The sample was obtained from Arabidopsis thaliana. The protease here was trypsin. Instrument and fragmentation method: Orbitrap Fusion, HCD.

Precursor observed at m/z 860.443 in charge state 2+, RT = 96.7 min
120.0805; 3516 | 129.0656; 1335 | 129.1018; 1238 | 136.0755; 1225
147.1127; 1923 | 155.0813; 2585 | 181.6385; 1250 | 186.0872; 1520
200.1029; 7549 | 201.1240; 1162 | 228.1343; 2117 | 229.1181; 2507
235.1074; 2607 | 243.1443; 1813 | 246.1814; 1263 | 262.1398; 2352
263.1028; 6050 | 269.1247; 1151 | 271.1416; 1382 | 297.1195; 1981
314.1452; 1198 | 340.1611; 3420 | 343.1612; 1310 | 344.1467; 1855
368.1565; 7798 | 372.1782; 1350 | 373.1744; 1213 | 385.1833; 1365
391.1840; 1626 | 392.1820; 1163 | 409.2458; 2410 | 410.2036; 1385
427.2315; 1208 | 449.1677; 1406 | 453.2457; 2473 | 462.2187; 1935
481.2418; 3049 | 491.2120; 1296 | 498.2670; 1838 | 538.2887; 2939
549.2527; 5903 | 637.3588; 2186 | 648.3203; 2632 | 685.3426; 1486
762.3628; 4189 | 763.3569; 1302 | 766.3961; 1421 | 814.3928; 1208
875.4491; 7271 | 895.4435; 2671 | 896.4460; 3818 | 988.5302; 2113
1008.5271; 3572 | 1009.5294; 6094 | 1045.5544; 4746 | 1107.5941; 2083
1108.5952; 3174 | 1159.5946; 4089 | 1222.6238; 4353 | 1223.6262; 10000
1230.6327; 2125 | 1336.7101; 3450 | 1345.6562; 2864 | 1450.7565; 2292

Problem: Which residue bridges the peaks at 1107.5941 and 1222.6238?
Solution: Taking the difference yields 115.0297, in agreement with aspartate (D), residue mass 115.0269.

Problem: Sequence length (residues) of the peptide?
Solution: 16 residues long.

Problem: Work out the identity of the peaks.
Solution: 147.1127 y1 +K; 246.1814 y2 +V; 409.2458 y3 +Y; 538.2887 y4 +E; 637.3588 y5 +V; 766.3961 y6 +E; 895.4435 y7 +Q(deam); 1008.5271 y8 +I; 1107.5941 y9 +V; 1222.6238 y10 +D; 129.0656 b2 +AG; 200.1029 b3 +A; 271.1416 b4 +A; 385.1833 b5 +N; 498.2670 b6 +L; 129.1018 y1-H2O; 368.1565 b5-NH3; 481.2418 b6-NH3; 243.1443 a4; 314.1452 internal-GAAN; 343.1612 internal-NLD; 372.1782 internal-IQ(deam)E; 392.1820 internal-VEY; 136.0755 Imm-Y

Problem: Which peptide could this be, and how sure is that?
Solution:
#1 AGAANLDVIQ(deam)EVEYVK: 0.99